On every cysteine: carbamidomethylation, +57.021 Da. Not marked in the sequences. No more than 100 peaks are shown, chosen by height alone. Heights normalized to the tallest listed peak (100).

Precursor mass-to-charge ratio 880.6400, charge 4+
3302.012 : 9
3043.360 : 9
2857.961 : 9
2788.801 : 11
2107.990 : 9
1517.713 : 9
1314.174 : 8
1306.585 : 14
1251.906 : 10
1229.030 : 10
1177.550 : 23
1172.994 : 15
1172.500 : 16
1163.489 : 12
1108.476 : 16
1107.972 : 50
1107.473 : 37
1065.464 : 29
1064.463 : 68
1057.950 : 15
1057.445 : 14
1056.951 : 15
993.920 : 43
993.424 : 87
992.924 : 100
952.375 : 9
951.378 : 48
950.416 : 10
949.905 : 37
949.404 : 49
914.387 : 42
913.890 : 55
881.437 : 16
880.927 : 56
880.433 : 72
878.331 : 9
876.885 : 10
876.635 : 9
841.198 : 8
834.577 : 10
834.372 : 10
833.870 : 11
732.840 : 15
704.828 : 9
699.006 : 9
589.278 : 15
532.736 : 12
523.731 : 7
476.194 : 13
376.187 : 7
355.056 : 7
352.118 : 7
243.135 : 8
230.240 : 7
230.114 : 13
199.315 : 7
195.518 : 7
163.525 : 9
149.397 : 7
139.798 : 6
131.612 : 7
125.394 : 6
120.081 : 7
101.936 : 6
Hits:
1. RGSDASDFDLLETQSACSDTSESSAAGGQGNSRR, probability 90%
Modified residues: only the fixed ones
Elemental formula: C136H219N47O61S
Calculated mass: 3518.5200 Da
Error: +3.1 ppm
Bonds covered: 10 of 33
Protein match: Microtubule-actin cross-linking factor 1, isoforms 6/7 (MACF1, O94854)
Protein positions: 3455-3488
Taxon: Homo sapiens
Order not shown by the fragments: R1-D9, S18-D19, T20-R34
Annotation: [(732.840, "y15++"), (833.870, "y17++ +SD"), (913.890, "y18++ +C"), (949.404, "y19++ +A"), (992.924, "y20++ +S"), (1056.951, "y21++ +Q"), (1107.473, "y22++ +T"), (951.378, "b9"), (476.194, "b9++"), (1064.463, "b10 +L"), (532.736, "b10++"), (1177.550, "b11 +L"), (589.278, "b11++"), (1306.585, "b12 +E"), (1163.489, "y23-NH3++"), (523.731, "b10-H2O++"), (230.114, "TQ internal"), (243.135, "LE internal"), (376.187, "FDL internal"), (120.081, "Imm-F"), (834.372, "y17++ 13C"), (914.387, "y18++ 13C"), (949.905, "y19++ 13C"), (952.375, "b9 13C"), (993.424, "y20++ 13C"), (993.920, "y20++ 13C2"), (1057.445, "y21++ 13C"), (1057.950, "y21++ 13C2"), (1065.464, "b10 13C"), (1107.972, "y22++ 13C"), (1108.476, "y22++ 13C2")]

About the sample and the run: The specimen is from Homo sapiens. The sample was digested using trypsin. Frag. method: HCD.